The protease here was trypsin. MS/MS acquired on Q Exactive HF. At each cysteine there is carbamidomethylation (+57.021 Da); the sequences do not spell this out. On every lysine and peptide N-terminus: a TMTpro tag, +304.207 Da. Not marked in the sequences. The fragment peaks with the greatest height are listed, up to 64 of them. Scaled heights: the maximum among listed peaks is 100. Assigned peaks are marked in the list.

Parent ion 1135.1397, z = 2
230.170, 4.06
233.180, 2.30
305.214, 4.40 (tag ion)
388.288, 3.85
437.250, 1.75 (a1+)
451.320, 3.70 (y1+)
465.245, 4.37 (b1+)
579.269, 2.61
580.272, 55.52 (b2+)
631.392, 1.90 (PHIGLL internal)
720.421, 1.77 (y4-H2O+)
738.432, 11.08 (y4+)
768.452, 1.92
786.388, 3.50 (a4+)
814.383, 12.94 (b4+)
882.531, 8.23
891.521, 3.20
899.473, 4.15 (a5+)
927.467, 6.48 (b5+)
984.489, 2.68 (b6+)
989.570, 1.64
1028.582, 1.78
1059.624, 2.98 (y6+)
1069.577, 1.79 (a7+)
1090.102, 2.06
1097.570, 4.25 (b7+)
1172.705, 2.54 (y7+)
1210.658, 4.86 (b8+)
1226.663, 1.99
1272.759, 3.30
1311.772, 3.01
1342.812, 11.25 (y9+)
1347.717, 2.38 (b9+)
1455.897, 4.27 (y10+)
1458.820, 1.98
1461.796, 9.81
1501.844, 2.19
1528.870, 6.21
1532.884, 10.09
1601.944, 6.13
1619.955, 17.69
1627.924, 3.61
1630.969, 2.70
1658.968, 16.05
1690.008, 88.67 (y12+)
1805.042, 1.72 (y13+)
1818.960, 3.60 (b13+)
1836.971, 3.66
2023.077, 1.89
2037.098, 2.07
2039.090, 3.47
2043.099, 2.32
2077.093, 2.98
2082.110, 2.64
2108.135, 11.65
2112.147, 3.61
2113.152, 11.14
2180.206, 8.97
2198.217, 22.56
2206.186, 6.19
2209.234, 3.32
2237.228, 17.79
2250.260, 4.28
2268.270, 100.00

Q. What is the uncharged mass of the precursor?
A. 2268.265 Da, found by subtracting 1.00728 from the m/z and multiplying the difference by 2.

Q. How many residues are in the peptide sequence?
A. Length: 14 residues.

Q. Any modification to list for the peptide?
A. Yes, the peptide is modified: dimethylation on R10.

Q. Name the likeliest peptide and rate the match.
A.
1. CDPHIGLLHR(me2)GTEK (90%)

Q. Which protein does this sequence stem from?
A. NADH dehydrogenase [ubiquinone] iron-sulfur protein 2, mitochondrial (Ndufs2, Q641Y2), residues 109 to 122; the same sequence is also encoded elsewhere (other genes: 1).

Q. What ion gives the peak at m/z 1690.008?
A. m/z 1690.008, ion y12+, the last 12 residues (PHIGLLHRGTEK), charge 1+.

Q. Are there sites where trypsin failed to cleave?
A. None present.

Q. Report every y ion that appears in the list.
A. y1, y4, y6, y7, y9, y10, y12 and y13.